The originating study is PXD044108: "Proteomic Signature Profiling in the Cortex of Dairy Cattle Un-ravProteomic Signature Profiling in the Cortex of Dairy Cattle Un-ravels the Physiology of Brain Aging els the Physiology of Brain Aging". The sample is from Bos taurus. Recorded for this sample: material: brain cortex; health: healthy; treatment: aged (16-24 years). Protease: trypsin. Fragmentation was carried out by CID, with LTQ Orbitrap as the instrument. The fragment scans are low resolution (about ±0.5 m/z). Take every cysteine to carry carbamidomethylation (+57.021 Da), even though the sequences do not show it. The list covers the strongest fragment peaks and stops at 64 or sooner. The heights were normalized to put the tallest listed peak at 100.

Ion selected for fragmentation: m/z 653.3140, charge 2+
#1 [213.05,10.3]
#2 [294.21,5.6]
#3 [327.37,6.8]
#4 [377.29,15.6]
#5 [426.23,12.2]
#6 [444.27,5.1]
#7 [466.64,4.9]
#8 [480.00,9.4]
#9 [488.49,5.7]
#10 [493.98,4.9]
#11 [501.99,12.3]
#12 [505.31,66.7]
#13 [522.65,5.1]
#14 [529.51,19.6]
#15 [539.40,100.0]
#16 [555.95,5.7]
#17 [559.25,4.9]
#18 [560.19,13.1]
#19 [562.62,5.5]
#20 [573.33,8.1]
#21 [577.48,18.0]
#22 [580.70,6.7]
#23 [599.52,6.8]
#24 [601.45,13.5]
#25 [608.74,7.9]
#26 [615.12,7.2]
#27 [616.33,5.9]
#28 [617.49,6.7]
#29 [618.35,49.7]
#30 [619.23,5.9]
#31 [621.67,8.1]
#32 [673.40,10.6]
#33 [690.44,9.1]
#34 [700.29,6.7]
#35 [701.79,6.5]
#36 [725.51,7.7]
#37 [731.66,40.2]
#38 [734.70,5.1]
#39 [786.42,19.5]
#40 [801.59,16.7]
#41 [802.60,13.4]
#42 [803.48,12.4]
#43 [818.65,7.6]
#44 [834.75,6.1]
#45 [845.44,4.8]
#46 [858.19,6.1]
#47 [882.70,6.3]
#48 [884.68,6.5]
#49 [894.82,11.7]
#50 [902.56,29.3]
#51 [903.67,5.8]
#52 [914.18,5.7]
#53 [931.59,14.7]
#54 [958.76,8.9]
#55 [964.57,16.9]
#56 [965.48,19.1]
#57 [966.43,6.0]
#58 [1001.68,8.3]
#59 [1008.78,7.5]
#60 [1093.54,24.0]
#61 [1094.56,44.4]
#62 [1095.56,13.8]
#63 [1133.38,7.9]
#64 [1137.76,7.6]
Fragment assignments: 294.21: y2, 801.59: y6, 964.57: y7, 1093.54: y8, 213.05: b2, 505.31: b4
Top hit: LVEYFCAEFK, 90%
Theoretical neutral mass: 1304.6111 Da
Intensity explained: 16%
Protein match: Heat shock protein 105 kDa (HSPH1, Q0IIM3)
Organism: Bos taurus
Precursor neutral mass: 1304.613 Da
Order not fixed by the main ion series: L1-V2, F5-E8, F9-K10